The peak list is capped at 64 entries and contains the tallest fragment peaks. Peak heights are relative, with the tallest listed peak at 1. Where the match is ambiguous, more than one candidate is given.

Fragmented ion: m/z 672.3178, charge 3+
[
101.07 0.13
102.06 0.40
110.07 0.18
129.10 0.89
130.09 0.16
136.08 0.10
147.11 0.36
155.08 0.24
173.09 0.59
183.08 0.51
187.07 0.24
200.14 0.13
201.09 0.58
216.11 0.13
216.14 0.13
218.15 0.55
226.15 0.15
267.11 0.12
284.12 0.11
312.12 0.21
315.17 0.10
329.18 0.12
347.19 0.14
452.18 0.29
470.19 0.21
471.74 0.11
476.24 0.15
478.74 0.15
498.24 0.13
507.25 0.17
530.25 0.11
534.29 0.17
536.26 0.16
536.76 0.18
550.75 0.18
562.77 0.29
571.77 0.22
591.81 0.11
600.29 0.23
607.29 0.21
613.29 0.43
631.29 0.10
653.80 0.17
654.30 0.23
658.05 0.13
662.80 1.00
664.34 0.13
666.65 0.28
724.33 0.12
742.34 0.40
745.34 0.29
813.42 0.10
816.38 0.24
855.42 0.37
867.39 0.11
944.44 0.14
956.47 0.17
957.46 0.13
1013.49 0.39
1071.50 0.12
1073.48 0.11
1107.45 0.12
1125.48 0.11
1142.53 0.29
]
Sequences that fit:
#1 KRQAEEAEEQANTHMSR: 90%
Mods: none; Calculated monoisotopic mass: 2013.9286 Da; Precursor mass error: +1.4 ppm; Matched intensity: 22%; Bonds covered: 7 of 16; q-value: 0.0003; Order not fixed by the main ion series: K1-A7, H14-R17
Assignments:
m/z 101.07: Imm-Q
m/z 102.06: Imm-E
m/z 110.07: Imm-H
m/z 471.74: b_8^2+
m/z 530.25: y_4
m/z 536.26: b_9^2+
m/z 536.76: b_9^2+ isotope
m/z 600.29: b_10^2+
m/z 613.29: y_5-H2O
m/z 631.29: y_5
m/z 666.65: precursor-NH3^3+
m/z 745.34: y_6
m/z 813.42: b_7
m/z 816.38: y_7
m/z 944.44: y_8
m/z 1071.50: b_9
m/z 1073.48: y_9

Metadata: Origin (species): Siniperca chuatsi. The study profiles the peptidome of Chouguiyu, a traditional fermented mandarin fish, after 0, 4 and 8 days of fermentation, with three samples per time point. It aims to identify ACE inhibitory peptides, their precursor proteins, and the microbes whose proteases may form them. Experimental condition: material: fermented fish (Chouguiyu); treatment: spontaneous fermentation; time: 8 days fermentation; extract: peptide extract (0.01 M HCl, ethanol deproteinised). Which protease was used? None; the peptides were measured undigested. Acquisition: HCD on Q Exactive HF.